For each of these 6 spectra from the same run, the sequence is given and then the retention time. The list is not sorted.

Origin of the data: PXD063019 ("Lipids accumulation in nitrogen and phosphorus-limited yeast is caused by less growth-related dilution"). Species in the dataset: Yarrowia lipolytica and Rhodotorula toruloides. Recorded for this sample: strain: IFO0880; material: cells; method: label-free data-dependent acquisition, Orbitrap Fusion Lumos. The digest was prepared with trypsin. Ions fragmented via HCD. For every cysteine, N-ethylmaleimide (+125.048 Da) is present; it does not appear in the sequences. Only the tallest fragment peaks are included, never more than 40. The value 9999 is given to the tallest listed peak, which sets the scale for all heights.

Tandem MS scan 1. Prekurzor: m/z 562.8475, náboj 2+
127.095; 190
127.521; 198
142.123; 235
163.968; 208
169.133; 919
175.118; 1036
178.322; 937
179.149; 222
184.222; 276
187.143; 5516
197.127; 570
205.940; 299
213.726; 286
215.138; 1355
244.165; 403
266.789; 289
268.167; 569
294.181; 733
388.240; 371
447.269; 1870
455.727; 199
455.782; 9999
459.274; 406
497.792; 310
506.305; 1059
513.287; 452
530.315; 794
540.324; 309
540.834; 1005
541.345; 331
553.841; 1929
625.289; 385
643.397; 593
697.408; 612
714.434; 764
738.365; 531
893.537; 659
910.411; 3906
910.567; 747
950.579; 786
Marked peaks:
175.118 → y1
388.240 → y3
459.274 → y4
530.315 → y5
643.397 → y6
714.434 → y7
910.567 → y9
455.782 → y9++
506.305 → y10++
215.138 → b2
950.579 → b10
513.287 → y5-NH3
697.408 → y7-NH3
893.537 → y9-NH3
447.269 → y9-NH3++
497.792 → y10-NH3++
197.127 → b2-H2O
294.181 → b3-H2O
187.143 → a2
553.841 → p-H2O++
268.167 → internal-PVA
Peptide: LTPVAIAAGRR - confident
Recorded at 56.3 min

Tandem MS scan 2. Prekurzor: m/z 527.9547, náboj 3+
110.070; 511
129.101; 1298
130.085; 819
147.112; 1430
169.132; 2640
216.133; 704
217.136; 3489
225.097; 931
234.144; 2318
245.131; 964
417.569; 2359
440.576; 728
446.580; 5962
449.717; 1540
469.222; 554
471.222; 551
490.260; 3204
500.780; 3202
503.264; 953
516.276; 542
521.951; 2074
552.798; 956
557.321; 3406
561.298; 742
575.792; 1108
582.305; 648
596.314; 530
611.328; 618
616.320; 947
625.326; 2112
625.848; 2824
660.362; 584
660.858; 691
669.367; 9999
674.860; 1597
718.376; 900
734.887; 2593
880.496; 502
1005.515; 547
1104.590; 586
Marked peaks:
147.112 → y1
234.144 → y2
500.780 → y10++
557.321 → y11++
625.848 → y12++
417.569 → y12+++
669.367 → y13++
446.580 → y13+++
734.887 → y14++
490.260 → y14+++
245.131 → b2
469.222 → b4
582.305 → b5
575.792 → b11++
625.326 → b12++
674.860 → b13++
718.376 → b14++
129.101 → y1-H2O
130.085 → y1-NH3
216.133 → y2-H2O
660.362 → y13-H2O++
660.858 → y13-NH3++
616.320 → b12-H2O++
217.136 → a2
521.951 → p-H2O+++
225.097 → internal-SH
110.070 → immonium H
Peptide: LMSHLGRPNGSVVSK - confident
Recorded at 47.8 min

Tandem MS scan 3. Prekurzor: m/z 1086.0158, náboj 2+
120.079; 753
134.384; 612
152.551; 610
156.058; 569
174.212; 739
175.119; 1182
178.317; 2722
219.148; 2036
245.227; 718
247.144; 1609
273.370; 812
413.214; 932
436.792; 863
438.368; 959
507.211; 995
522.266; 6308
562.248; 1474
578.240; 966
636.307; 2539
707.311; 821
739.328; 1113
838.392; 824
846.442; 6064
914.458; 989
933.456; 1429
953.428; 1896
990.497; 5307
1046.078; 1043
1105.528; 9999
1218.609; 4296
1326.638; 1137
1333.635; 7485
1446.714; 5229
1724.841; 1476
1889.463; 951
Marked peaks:
175.119 → y1
522.266 → y4
636.307 → y5
846.442 → y7
990.497 → y9
1105.528 → y10
1218.609 → y11
1333.635 → y12
1446.714 → y13
247.144 → b2
562.248 → b5
838.392 → b7
953.428 → b8
707.311 → b6-H2O
219.148 → a2
507.211 → internal-DYLD
120.079 → immonium F
Peptide: VFAEDYLDIN(+0.98)GSPINPYSR - confident
Recorded at 80.3 min

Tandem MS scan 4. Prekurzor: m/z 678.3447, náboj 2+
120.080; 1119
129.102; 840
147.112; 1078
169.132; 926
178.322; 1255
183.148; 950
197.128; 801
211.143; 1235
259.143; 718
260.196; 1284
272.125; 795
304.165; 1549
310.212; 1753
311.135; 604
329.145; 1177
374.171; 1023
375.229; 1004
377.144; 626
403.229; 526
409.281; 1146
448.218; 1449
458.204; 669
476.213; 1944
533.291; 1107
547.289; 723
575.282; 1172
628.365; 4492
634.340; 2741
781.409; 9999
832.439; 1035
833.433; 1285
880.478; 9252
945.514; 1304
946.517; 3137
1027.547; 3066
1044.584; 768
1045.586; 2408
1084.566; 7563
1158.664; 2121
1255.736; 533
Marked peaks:
147.112 → y1
260.196 → y2
533.291 → y5
634.340 → y6
781.409 → y7
880.478 → y8
1027.547 → y9
1084.566 → y10
272.125 → b3
329.145 → b4
476.213 → b5
575.282 → b6
129.102 → y1-H2O
311.135 → b4-H2O
458.204 → b5-H2O
448.218 → a5
547.289 → a6
304.165 → internal-VGF
120.080 → immonium F
Peptide: GN(+0.98)VGFVFTSADLK - confident
Recorded at 70.9 min

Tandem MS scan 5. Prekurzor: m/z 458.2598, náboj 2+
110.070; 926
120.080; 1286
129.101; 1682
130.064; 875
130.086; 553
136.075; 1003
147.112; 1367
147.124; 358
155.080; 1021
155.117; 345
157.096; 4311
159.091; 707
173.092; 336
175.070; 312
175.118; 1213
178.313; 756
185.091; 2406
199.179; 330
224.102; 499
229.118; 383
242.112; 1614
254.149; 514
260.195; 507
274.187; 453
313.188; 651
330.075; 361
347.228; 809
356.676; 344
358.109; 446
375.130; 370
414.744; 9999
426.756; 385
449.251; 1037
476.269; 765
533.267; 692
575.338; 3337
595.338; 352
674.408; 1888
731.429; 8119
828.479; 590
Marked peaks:
147.112 → y1
260.195 → y2
347.228 → y3
476.269 → y4
575.338 → y5
674.408 → y6
731.429 → y7
828.479 → y8
414.744 → y8++
185.091 → b2
242.112 → b3
129.101 → y1-H2O
130.086 → y1-NH3
224.102 → b3-H2O
157.096 → a2
449.251 → p-H2O++
155.080 → internal-PG
229.118 → internal-VE
254.149 → internal-PGV
Peptide: SPGVVESLK - confident
Recorded at 34.7 min

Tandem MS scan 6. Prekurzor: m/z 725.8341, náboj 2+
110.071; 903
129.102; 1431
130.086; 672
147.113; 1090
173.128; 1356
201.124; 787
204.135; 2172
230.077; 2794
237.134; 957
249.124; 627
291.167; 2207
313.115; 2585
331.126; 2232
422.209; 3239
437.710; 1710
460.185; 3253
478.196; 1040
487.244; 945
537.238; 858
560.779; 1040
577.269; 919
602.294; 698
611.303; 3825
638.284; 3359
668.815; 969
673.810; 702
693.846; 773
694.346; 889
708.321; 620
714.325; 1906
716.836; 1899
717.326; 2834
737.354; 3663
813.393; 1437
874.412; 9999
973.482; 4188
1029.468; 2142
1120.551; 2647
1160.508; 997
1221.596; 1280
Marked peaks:
147.113 → y1
204.135 → y2
291.167 → y3
422.209 → y4
537.238 → y5
638.284 → y6
737.354 → y7
874.412 → y8
437.710 → y8++
973.482 → y9
487.244 → y9++
1120.551 → y10
560.779 → y10++
1221.596 → y11
611.303 → y11++
668.815 → y12++
230.077 → b2
331.126 → b3
478.196 → b4
577.269 → b5
714.325 → b6
813.393 → b7
1029.468 → b9
1160.508 → b10
129.102 → y1-H2O
130.086 → y1-NH3
602.294 → y11-H2O++
313.115 → b3-H2O
460.185 → b4-H2O
716.836 → p-H2O++
717.326 → p-NH3++
173.128 → internal-VT-CO
201.124 → internal-VT
237.134 → internal-VH
249.124 → internal-TF
110.071 → immonium H
Peptide: NDTFVHVTDMSGK - confident
Recorded at 59.6 min